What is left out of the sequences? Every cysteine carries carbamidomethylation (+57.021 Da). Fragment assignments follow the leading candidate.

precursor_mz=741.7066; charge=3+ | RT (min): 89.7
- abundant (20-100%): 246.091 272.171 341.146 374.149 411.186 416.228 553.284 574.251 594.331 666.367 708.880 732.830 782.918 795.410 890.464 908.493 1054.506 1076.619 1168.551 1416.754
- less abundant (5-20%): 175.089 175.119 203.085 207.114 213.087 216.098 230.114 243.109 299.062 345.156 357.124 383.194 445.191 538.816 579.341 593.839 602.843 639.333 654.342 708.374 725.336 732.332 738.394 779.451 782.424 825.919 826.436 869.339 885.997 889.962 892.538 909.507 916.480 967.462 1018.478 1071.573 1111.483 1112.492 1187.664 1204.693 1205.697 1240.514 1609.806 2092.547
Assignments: y1 at 175.119; internal PD at 213.087; internal GAS at 216.098; internal NQ at 243.109; b2 at 246.091; internal PDQ at 341.146; b3-17 at 357.124; b3 at 374.149; y4 at 416.228; b4 at 445.191; y10^2 at 538.816; y5 at 553.284; y11-18^2 at 593.839; y11-17^2 at 594.331; y11^2 at 602.843; y6 at 666.367; y13^2 at 708.880; y7 at 779.451; y14^2 at 782.424; y17^2 at 889.962; y17^2 13C at 890.464; y8 at 892.538; y18-18^2 at 916.480; y10 at 1076.619; y11-17 at 1187.664; y11 at 1204.693; y11 13C at 1205.697; y13 at 1416.754
Match: MNQAGASFPDQPSLLLHGPSR (prob. 0.99)
Modifications: none
Monoisotopic mass: 2222.0902 Da
Mass error: +3.5 ppm
Cleavages seen: 13 of 20
Protein: Integrin alpha-3 (Itga3, Q62470)
Protein's organism: Mus musculus
Neutral mass: 2222.098 Da
Cleavage: one end was not made by the enzyme
Residues the ladder does not order: M1-N2, G5-S7, P9-D10, P12-S13, G18-S20

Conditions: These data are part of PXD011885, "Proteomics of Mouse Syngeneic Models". The sample was sourced from Mus musculus. Sample details: strain: 4T1; tumor type: breast cancer; extract: membrane-enriched fraction. The digestion used trypsin. Which instrument and fragmentation? Q Exactive and HCD.